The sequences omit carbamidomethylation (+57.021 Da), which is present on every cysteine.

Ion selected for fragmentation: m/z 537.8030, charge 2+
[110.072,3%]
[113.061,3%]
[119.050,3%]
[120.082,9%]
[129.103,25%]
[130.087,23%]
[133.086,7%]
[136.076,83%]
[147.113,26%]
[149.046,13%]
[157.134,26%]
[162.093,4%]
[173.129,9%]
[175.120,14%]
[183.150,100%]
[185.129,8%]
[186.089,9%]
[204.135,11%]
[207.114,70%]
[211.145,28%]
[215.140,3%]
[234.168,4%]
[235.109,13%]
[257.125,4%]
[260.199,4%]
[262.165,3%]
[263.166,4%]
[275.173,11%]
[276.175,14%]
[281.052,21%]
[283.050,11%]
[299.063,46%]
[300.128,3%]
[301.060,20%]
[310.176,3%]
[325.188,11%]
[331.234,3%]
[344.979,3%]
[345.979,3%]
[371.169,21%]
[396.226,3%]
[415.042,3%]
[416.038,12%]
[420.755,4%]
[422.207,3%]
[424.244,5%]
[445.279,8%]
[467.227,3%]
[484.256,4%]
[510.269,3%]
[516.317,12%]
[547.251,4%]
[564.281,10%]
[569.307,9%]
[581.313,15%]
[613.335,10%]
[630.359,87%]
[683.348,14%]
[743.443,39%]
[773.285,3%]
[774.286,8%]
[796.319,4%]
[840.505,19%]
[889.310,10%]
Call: YAPINANAIK [99%]
Modified residues: none
Calculated mass: 1073.5869 Da
Precursor error: +4.2 ppm
Protein match: Metastasis-associated protein MTA2 (MTA2, O94776)
Protein's organism: Homo sapiens
Stretches of unproven order: Y1-A2
Fragment assignments: y1-H2O = 129.103, y1-NH3 = 130.087, Imm-Y = 136.076, y1 = 147.113, internal AI-CO = 157.134, internal PI-CO = 183.150, internal AI = 185.129, internal NA = 186.089, a2 = 207.114, internal PI = 211.145, b2 = 235.109, internal ANA = 257.125, y2 = 260.199, internal PIN = 325.188, y3 = 331.234, internal NANA = 371.169, internal APIN = 396.226, y8 2+ = 420.755, y4 = 445.279, internal PINAN = 510.269, y5 = 516.317, y6-NH3 = 613.335, y6 = 630.359, y7 = 743.443, y8 = 840.505

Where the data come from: Sample origin: Homo sapiens. Fragmentation was carried out by HCD.